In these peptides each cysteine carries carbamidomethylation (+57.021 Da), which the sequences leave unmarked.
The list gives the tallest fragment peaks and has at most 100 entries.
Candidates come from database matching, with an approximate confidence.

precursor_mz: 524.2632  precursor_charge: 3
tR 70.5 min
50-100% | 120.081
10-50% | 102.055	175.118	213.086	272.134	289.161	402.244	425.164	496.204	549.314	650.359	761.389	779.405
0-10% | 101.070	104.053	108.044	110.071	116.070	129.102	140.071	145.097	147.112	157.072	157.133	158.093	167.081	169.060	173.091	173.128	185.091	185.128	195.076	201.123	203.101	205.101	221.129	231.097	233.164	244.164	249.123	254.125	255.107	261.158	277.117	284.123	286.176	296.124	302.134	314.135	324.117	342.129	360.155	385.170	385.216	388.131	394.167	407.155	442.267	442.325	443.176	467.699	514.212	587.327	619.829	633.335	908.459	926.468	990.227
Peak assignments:
- y1 +R, 175.118
- y2 +N, 289.161
- y3 +I, 402.244
- y4 +F, 549.314
- y5 +T, 650.359
- y6 +E, 779.405
- y7 +F, 926.468
- b2 +ET, 231.097
- y1-NH3, 158.093
- y2-NH3, 272.134
- y3-NH3, 385.216
- y5-NH3, 633.335
- y6-H2O, 761.389
- y7-H2O, 908.459
- b2-H2O, 213.086
- b3-H2O, 342.129
- b4-H2O, 443.176
- b5-H2O, 514.212
- a1, 102.055
- a2, 203.101
- int(TA-CO), 145.097
- int(AL-CO), 157.133
- int(TA), 173.091
- int(AL), 185.128
- int(TF-CO), 221.129
- int(LF-CO), 233.164
- int(TF), 249.123
- int(LF), 261.158
- int(FE), 277.117
- int(ETA-H2O), 284.123
- int(TAL), 286.176
- int(ETA), 302.134
- immonium F, 120.081
What it could be:
* ETETALFETFINR - 99%
Modified residues: none | Formula: C70H107N17O24 | Calculated mass: 1569.7675 Da | Cleavages seen: 8 of 12 | Observed mass: 1569.768 Da

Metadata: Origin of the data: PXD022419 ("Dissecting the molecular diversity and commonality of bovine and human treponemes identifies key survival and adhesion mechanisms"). Recorded for this sample: material: cell pellet. enzyme=trypsin. For these measurements the instrument was Q Exactive.